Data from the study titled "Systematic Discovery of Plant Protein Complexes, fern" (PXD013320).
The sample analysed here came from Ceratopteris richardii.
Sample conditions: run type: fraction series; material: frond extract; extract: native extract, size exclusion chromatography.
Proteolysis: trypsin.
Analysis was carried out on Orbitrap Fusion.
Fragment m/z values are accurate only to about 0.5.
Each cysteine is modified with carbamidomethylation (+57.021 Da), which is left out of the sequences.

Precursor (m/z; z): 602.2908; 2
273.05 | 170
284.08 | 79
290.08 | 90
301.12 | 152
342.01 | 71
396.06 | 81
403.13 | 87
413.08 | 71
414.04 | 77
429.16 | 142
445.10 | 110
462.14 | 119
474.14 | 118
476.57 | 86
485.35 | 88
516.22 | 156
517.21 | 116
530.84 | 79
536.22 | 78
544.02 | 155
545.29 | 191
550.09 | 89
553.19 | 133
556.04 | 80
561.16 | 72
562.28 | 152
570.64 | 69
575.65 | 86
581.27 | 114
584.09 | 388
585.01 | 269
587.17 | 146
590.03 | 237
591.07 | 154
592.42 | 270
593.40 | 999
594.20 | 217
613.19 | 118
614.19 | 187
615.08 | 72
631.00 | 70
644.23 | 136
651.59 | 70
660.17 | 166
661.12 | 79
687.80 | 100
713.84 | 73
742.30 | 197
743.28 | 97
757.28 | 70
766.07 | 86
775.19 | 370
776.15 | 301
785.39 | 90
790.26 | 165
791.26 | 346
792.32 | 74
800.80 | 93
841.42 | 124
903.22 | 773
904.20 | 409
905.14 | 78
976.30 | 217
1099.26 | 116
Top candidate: NWQDGSLLDR (prob. 99%)
Modifications: none | Elemental formula: C51H78N16O18 | Precursor mass error: -0.8 ppm | Species: Ceratopteris richardii
Matched peaks: 273.05: a2 or y2-NH3, 284.08: b2-NH3, 290.08: y2, 301.12: b2, 403.13: y3, 429.16: b3, 516.22: y4, 536.22: y9-H2O(2+), 544.02: b4, 545.29: y9(2+), 584.09: b5-NH3, 593.40: precursor-H2O(2+), 660.17: y6, 661.12: y6 13C, 757.28: y7-H2O, 775.19: y7, 903.22: y8, 904.20: y8 13C